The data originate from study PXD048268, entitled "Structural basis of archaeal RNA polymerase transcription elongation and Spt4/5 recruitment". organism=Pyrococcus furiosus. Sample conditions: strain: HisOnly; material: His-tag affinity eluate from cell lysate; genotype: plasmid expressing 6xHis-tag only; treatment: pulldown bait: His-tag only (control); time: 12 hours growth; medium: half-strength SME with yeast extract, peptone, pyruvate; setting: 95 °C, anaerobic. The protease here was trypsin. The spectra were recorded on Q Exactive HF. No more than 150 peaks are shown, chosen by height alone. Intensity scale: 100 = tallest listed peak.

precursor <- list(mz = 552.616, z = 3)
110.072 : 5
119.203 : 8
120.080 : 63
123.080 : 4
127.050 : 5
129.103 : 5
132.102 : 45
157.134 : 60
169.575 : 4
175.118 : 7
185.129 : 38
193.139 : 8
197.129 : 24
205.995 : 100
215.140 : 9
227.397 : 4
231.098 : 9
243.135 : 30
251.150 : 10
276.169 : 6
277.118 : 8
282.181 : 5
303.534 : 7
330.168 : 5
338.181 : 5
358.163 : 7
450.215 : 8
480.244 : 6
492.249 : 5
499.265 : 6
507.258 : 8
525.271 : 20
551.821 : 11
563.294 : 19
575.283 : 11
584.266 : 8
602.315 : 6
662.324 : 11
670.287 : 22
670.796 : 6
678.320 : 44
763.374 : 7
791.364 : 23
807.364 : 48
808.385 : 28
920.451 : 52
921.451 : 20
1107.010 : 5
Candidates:
#1 AAREAYEKTEVFEL - 0.90
Modified residues: none
Intensity explained: 24%
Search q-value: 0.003
Precursor neutral mass: 1654.826 Da
Order not fixed by the main ion series: A1-A5, K8-E10, V11-E13
Fragment ions: 120.080 -> Imm-F, 132.102 -> y1, 243.135 -> y2-18, 330.168 -> int TEV, 492.249 -> int AYEK, 499.265 -> b5, 575.283 -> b10^2, 662.324 -> b6, 763.374 -> a7, 791.364 -> b7